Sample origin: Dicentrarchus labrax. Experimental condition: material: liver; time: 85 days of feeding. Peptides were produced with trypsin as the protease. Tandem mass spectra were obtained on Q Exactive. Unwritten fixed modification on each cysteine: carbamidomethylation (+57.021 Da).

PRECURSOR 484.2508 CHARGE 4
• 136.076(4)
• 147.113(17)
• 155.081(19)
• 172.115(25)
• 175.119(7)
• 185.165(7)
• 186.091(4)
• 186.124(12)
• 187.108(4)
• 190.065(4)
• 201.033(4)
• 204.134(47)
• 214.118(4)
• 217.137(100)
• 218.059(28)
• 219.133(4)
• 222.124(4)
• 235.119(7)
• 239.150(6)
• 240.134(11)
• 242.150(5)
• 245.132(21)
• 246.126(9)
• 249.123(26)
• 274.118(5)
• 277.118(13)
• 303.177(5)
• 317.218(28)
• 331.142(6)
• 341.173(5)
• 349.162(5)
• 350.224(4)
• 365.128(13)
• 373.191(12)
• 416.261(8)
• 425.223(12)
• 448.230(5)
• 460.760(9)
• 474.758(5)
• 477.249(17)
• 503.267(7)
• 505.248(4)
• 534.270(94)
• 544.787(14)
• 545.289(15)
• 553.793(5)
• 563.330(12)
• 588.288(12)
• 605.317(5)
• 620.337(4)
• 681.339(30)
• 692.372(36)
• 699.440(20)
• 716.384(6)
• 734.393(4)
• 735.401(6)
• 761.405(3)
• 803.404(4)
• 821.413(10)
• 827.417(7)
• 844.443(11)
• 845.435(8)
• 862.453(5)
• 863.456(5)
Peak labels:
y(1)	147.11
y(2)-H2O	186.12
y(2)-NH3	187.11
GC-CO internal	190.07
y(2)	204.13
NV internal	214.12
a(2)	217.14
GC internal	218.06
PH internal	235.12
IQ internal	242.15
b(2)	245.13
TF internal	249.12
y(3)	317.22
GCI internal	331.14
y(6)++	341.17
PHN internal	349.16
FGC internal	365.13
b(3)	373.19
b(7)++	425.22
PHNV internal	448.23
b(8)++	474.76
y(4)	477.25
b(9)++	503.27
PHNVG internal	505.25
y(5)	534.27
b(10)-H2O++	544.79
b(10)-H2O++ 13C	545.29
b(10)++	553.79
y(6)	681.34
b(6)	735.40
y(15)++	845.44
Candidate: MIQKPHNVGTFFGCIGK, near certain, 99%
Mods: only the fixed ones
Chemical formula: C87H136N24O22S2
Explained intensity: 66%
Peptide ends: one end was not made by the enzyme
Residues whose order the peaks leave open: M1-I2, K4-H6